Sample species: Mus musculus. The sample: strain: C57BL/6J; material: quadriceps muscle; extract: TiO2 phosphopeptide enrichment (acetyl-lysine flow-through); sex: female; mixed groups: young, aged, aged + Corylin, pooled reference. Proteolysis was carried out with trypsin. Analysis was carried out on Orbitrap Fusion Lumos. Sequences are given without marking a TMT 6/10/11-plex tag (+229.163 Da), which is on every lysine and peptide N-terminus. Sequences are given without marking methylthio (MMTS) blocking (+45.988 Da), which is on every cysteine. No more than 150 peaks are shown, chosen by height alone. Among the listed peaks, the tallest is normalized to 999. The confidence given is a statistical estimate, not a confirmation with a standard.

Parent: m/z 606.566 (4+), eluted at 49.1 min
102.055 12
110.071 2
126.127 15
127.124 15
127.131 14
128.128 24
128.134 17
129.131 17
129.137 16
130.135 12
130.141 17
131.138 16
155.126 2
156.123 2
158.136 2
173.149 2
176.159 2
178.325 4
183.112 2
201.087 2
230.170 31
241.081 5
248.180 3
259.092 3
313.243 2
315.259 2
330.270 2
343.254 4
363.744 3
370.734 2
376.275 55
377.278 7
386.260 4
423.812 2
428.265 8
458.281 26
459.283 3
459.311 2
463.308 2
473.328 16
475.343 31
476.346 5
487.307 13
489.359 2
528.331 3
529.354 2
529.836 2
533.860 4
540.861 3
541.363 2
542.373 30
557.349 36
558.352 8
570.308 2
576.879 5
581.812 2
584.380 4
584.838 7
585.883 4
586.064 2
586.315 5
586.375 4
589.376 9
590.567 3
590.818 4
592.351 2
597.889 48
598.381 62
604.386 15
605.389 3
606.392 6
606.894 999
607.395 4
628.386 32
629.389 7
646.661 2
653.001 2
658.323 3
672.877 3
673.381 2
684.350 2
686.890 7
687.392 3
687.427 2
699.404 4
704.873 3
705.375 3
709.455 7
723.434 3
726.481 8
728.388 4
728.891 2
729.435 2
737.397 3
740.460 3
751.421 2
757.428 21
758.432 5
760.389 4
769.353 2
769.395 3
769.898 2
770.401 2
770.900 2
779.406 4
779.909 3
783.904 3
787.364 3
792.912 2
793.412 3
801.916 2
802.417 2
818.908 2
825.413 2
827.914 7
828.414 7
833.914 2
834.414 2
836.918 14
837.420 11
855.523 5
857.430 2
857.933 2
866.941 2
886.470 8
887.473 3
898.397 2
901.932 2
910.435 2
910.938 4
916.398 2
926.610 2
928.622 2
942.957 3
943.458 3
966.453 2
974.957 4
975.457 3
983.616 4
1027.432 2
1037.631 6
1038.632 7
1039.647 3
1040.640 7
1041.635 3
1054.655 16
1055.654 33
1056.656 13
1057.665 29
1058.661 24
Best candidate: IDVAEEEKYDMEVK plus a potassium ion in place of a proton (+37.956 Da), site not determined
Certainty: probable, 90%
Species: Mus musculus
Peak labels: {"102.055": "immonium E", "126.127": "reporter", "127.124": "reporter", "127.131": "reporter", "128.128": "reporter", "128.134": "reporter", "129.131": "reporter", "129.137": "reporter", "130.135": "reporter", "130.141": "reporter", "131.138": "reporter", "230.170": "intact tag", "315.259": "a1", "343.254": "b1", "376.275": "y1", "377.278": "y1 M+1", "458.281": "b2", "459.283": "b2 M+1", "475.343": "y2", "476.346": "y2 M+1", "529.354": "a3", "557.349": "b3", "558.352": "b3 M+1", "586.375": "y3-18", "604.386": "y3", "605.389": "y3 M+1", "628.386": "b4", "629.389": "b4 M+1", "686.890": "b8^2", "687.392": "b8^2 M+1", "704.873": "y7^2", "705.375": "y7^2 M+1", "729.435": "a5", "757.428": "b5", "758.432": "b5 M+1", "760.389": "y8-18^2", "769.395": "y8^2", "769.898": "y8^2 M+1", "770.401": "y8^2 M+2", "770.900": "y8^2 M+3", "833.914": "y9^2", "834.414": "y9^2 M+1", "886.470": "b6", "887.473": "b6 M+1", "910.435": "b11^2", "910.938": "b11^2 M+1", "974.957": "b12^2", "975.457": "b12^2 M+1"}